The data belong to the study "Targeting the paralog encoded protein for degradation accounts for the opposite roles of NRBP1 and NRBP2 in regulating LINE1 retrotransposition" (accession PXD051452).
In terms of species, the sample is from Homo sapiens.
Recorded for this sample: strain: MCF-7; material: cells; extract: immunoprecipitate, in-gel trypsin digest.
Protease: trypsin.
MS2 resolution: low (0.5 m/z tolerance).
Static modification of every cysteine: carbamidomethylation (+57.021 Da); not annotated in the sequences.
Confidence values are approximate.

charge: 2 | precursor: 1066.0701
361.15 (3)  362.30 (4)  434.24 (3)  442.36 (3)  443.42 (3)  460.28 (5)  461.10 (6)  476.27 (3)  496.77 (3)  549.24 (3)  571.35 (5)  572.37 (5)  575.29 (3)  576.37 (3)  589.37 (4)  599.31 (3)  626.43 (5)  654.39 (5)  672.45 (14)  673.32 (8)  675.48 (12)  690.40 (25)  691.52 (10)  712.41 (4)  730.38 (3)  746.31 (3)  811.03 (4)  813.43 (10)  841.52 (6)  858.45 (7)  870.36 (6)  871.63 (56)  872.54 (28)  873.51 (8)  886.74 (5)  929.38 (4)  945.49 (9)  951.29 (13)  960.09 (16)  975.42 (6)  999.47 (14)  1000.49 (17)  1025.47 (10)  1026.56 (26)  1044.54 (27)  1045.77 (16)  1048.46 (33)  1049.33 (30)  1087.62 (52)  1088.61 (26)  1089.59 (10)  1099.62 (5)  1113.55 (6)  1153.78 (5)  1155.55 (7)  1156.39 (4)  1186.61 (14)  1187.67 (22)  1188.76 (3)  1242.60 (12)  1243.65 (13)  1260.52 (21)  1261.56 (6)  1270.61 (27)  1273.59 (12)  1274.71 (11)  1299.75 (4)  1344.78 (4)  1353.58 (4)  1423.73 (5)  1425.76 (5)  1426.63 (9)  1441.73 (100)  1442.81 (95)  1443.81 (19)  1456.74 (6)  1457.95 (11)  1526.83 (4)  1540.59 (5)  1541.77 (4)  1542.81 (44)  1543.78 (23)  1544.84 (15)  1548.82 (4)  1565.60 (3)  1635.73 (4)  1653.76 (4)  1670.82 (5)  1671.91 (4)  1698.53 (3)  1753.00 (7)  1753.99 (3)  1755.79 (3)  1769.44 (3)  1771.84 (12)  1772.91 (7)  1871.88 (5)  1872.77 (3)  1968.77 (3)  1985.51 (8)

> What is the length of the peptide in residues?
21 amino acid residues.

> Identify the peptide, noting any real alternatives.
IVM(+15.99)TQTPASVSEPVGGTVTIK
Confidence: 99%

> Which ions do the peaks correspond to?
361.15: y3, 442.36: y4-H2O, 460.28: y4, 461.10: b4, 571.35: b5-H2O, 572.37: b5-NH3, 589.37: b5, 672.45: b6-H2O, 675.48: y7, 690.40: b6, 691.52: b6 iso1, 841.52: b8-NH3, 858.45: b8, 871.63: y9, 872.54: y9 iso1, 945.49: b9, 960.09: y19++, 1000.49: y10, 1026.56: b10-H2O, 1044.54: b10, 1087.62: y11, 1088.61: y11 iso1, 1113.55: b11-H2O, 1186.61: y12, 1242.60: b12-H2O, 1243.65: b12-NH3, 1260.52: b12, 1261.56: b12 iso1, 1273.59: y13, 1274.71: y13 iso1, 1344.78: y14, 1423.73: y15-H2O, 1441.73: y15, 1442.81: y15 iso1, 1456.74: b14, 1542.81: y16, 1543.78: y16 iso1, 1670.82: y17, 1753.00: b18-H2O, 1771.84: y18, 1772.91: y18 iso1, 1871.88: b19, 1872.77: b19 iso1